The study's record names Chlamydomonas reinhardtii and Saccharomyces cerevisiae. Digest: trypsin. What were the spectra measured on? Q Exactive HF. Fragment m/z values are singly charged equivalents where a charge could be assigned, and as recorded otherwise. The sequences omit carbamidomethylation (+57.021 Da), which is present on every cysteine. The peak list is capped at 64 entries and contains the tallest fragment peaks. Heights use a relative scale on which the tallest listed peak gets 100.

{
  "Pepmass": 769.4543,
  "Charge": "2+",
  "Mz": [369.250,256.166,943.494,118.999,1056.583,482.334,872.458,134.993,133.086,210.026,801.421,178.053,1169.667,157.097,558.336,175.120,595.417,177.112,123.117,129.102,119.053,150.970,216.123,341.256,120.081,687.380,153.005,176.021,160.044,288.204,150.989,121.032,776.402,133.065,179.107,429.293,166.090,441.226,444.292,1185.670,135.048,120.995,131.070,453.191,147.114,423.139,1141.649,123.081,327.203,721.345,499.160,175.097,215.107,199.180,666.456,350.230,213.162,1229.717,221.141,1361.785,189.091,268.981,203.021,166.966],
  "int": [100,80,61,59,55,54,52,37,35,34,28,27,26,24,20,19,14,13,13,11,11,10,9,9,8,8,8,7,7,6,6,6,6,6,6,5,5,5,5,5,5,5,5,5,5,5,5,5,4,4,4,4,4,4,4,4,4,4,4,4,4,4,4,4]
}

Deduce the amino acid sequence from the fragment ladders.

In neutral form, the 2+ precursor at m/z 769.4543 has a mass of 1536.894 Da.

y series from the C-terminal end, starting value H2O + H+ (19.018):
y1 175.120: +156.102 = R
y2 288.204: +113.084 = L/I
y ion 444.292: +156.088 = a gap that could be R, or G + V
y ion 558.336: +114.044 = a mass that would fit N, or G + G
y ion 687.380: +129.044 = E
y ion 801.421: +114.041 = N
y ion 872.458: +71.037 = A
y ion 943.494: +71.036 = A
y ion 1056.583: +113.089 = L/I
y ion 1169.667: +113.084 = L/I
Step from the last y ion to MH+: 368.23 = a gap of unknown composition

b series, read from the N-terminus, starting from a proton (1.007):
b ion 157.097: +156.090 = a gap that could be R, or G + V
b ion 256.166: +99.069 = V
b ion 369.250: +113.084 = L/I
b ion 482.334: +113.084 = L/I
b ion 595.417: +113.083 = L/I
b ion 666.456: +71.039 = A

Result: (156.090 Da)VLLLAANE(114.044 Da)(156.088 Da)LR, incomplete where a mass is shown. Leu and Ile weigh the same, so both are written L.

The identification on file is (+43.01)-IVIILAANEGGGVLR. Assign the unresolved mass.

- (+43.01)-I: calculated 156.090, observed 156.090
- GG: calculated 114.043, observed 114.044
- GV: calculated 156.090, observed 156.088
Whole peptide: calculated 1536.899 Da, measured 1536.894.

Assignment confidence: 90%
Peak labels: a1 (129.10); b1 (157.10); y1 (175.12); VI internal (213.16); b2 (256.17); y2 (288.20); GGVL internal (327.20); a3 (341.26); b3 (369.25); y4 (444.29); b4 (482.33); y6 (558.34); b5 (595.42); b6 (666.46); y7 (687.38); y8 (801.42); y9 (872.46); y10 (943.49); y11 (1056.58); y12 (1169.67)